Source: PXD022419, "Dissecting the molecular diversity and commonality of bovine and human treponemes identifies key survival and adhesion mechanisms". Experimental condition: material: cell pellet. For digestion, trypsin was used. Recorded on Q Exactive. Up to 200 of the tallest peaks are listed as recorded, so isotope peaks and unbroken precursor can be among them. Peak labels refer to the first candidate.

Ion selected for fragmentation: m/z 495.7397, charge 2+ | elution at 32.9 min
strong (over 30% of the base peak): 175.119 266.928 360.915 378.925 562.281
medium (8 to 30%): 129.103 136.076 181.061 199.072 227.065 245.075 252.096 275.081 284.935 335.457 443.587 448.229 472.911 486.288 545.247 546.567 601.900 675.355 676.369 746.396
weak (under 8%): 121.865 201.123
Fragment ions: y1 +R (175.119); y3 +C[+57.0215]I (448.229); y4 +N (562.281); y5 +L (675.355); y6 +A (746.396); b2 +ED (245.075); y4-NH3 (545.247); b2-H2O (227.065)
Proposed sequence: EDALNC[+57.0215]IR
Confidence: very strong, 99%
Mods: carbamidomethylation on C6
Chemical formula: C39H67N13O15S
Monoisotopic mass: 989.4600 Da
Bonds covered: 5 of 7
Precursor neutral mass: 989.465 Da
Order not fixed by the main ion series: E1-D2, C6-I7